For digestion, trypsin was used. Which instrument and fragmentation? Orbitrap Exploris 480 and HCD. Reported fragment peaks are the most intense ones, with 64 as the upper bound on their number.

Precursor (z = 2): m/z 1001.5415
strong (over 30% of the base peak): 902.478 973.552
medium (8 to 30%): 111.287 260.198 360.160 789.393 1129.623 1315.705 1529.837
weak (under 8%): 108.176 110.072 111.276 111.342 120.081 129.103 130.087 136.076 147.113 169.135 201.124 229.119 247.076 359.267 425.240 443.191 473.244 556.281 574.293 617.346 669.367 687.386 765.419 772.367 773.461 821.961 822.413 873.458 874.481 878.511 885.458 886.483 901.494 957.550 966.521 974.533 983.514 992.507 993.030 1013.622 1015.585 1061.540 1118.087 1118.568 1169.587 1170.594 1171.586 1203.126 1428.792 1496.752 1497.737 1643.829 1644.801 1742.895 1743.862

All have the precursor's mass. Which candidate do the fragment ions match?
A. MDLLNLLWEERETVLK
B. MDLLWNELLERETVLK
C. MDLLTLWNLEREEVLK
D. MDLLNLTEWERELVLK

C: MDLLTLWNLEREEVLK.

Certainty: near certain, 99%
Identified fragments:
129.103 y1-H2O
130.087 y1-NH3
147.113 y1
201.124 DL-CO internal
229.119 DL internal
247.076 b2
260.198 y2
359.267 y3
360.160 b3
473.244 b4
556.281 b5-H2O
574.293 b5
617.346 y5
669.367 b6-H2O
687.386 b6
765.419 y12++
773.461 y6
821.961 y13++
822.413 b13++
873.458 b7
878.511 y14++
993.030 prec-NH3++
1015.585 y8
1129.623 y9
1315.705 y10
1428.792 y11
1496.752 b12-H2O
1497.737 b12-NH3
1529.837 y12
1643.829 b13
1742.895 b14